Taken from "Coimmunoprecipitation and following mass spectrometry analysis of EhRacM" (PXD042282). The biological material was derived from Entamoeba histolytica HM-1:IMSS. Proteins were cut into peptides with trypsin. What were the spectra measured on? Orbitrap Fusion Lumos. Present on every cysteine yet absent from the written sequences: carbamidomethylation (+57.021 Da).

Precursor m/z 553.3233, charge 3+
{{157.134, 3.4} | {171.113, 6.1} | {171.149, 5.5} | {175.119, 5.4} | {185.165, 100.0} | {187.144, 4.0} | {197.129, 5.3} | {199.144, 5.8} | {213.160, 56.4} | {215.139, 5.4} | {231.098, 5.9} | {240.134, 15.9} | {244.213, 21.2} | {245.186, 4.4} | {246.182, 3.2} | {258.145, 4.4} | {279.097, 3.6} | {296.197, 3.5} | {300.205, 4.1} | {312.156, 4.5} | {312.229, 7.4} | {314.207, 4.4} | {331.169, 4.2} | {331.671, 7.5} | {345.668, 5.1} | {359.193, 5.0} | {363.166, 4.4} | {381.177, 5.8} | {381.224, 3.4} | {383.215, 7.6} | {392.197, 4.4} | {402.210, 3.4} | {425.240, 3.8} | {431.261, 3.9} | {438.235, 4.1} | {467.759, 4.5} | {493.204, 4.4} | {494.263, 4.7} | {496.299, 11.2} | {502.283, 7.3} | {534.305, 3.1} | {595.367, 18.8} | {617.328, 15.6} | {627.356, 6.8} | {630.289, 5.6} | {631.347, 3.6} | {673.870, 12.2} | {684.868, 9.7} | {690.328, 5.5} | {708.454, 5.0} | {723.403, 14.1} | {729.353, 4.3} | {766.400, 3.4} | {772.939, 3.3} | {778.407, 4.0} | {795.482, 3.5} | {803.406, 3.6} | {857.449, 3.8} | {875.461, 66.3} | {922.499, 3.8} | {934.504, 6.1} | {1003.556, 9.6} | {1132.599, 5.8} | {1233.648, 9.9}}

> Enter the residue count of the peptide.
It has 15 residues.

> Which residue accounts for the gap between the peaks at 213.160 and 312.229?
Observed 99.069, residue mass 99.068, matched to valine (V).

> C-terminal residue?
Lysine (K)

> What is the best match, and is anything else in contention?
IVVITEKPFAENAVK
Match probability: 0.99

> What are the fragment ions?
y2 (246.182); y4 (431.261); y6 (631.347); y7 (778.407); y8 (875.461); y8++ (438.235); y9 (1003.556); y9++ (502.283); y10 (1132.599); y11 (1233.648); y11++ (617.328); y12++ (673.870); y13++ (723.403); y14++ (772.939); b2 (213.160); b3 (312.229); y8-H2O (857.449); a2 (185.165); internal AV (171.113); internal VV-CO (171.149); internal IT-CO (187.144); internal IT-H2O (197.129); internal VV (199.144); internal IT (215.139); internal TE (231.098); internal EK-H2O (240.134); internal EK (258.145); internal VIT-H2O (296.197); internal VIT (314.207); internal TEK (359.193); internal PFAENA (630.289)

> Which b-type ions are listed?
b2 and b3.